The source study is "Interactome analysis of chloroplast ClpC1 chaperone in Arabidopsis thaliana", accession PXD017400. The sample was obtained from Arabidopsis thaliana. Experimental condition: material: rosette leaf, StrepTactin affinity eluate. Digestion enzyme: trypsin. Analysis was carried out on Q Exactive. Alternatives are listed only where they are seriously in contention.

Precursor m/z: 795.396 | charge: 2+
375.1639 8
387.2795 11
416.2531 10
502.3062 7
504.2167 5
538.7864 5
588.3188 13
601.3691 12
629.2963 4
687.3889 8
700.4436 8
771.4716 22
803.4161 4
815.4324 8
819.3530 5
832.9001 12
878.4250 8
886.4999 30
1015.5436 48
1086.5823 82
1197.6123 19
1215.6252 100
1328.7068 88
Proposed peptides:
#1 TC(+57.02)IEAEDAVVDVLR 99%
Formula: C66H112N18O25S
Calculated monoisotopic mass: 1588.7767 Da
Share of listed intensity explained: 81%
Bonds covered: 9 of 13
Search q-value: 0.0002
Residues the ladder does not order: T1-C2, D11-R14
Fragment assignments: 502.3062 = y4 | 504.2167 = b4 | 601.3691 = y5 | 700.4436 = y6 | 771.4716 = y7 | 886.4999 = y8 | 1015.5436 = y9 | 1086.5823 = y10 | 1197.6123 = y11-18 | 1215.6252 = y11 | 1328.7068 = y12